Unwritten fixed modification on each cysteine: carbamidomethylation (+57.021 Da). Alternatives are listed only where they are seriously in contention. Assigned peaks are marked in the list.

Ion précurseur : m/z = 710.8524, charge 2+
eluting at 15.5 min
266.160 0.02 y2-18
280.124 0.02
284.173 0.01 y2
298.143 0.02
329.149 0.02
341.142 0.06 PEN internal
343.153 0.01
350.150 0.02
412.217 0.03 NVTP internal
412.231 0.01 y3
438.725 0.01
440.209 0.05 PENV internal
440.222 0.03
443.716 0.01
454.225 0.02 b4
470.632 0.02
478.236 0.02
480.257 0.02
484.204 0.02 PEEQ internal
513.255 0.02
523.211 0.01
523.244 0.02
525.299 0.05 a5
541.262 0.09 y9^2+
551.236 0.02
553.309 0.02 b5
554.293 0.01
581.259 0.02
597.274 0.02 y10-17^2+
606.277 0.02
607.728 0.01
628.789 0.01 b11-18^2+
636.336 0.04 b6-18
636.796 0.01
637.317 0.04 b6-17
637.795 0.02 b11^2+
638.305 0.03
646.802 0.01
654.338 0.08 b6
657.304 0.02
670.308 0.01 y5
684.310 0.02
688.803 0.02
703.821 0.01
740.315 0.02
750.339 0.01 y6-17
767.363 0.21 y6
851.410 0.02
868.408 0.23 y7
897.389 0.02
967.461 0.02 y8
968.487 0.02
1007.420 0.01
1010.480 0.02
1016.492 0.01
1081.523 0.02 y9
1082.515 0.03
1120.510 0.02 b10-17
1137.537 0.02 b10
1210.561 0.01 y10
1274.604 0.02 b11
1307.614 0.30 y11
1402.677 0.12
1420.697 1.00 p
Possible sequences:
  LPENVTPEEQHK [99%]
Mods: none | Formula: C61H97N17O22 | Mass error: -6.4 ppm | Share of listed intensity explained: 77% | Cleavages seen: 10 of 11 | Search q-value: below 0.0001 | Measured neutral mass: 1419.690 Da | Order taken from the database: none

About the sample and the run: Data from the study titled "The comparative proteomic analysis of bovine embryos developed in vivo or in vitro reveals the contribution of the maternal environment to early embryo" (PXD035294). The sample was sourced from Bos taurus. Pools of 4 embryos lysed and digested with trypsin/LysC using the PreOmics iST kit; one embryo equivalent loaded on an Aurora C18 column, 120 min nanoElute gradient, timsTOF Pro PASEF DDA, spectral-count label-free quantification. Experimental condition: material: pool of 4 embryos; time: 4-6 cell stage. Digest: trypsin. MS/MS acquired on timsTOF.